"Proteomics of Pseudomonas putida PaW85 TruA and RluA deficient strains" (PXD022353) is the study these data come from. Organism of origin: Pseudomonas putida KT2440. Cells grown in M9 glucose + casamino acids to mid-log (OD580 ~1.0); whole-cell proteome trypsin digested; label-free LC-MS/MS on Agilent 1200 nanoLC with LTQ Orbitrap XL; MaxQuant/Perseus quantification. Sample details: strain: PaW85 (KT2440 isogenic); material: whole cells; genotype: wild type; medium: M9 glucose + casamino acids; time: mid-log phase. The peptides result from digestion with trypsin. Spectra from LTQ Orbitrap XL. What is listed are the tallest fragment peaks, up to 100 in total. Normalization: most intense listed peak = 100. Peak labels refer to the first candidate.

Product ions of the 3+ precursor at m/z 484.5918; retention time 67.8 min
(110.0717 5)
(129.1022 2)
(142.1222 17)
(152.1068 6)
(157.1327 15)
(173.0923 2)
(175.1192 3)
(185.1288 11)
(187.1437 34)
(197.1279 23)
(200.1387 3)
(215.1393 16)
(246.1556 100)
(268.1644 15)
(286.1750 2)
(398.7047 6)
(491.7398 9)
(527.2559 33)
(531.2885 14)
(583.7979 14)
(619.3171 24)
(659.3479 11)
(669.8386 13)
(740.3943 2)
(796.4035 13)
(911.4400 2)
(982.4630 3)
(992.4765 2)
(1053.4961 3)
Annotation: 246.1556 (y2), 187.1437 (a2), 527.2559 (y10^2+), 619.3171 (y12^2+), 197.1279 (b2-H2O), 215.1393 (b2), 157.1327 (int. AL-CO), 268.1644 (b3-H2O), 583.7979 (y11^2+), 531.2885 (y5), 669.8386 (y13^2+), 796.4035 (y7), 185.1288 (int. AL), 659.3479 (y6), 491.7398 (y9^2+), 398.7047 (y7^2+), 110.0717 (Imm-H), 175.1192 (y1), 1053.4961 (y10), 982.4630 (y9), 286.1750 (b3), 173.0923 (int. TA), 911.4400 (y8)
Sequences that fit:
* LTALAADHQAVDAR | 99%
Chemical formula: C61H102N20O21
Calculated monoisotopic mass: 1450.7528 Da
Mass error: +0.5 ppm
Matched intensity: 92%
Cleavages seen: 11 of 13
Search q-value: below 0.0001
Source protein: tRNA pseudouridine synthase D (truD, Q88MF2)
Residues: 136-149
Observed mass: 1450.754 Da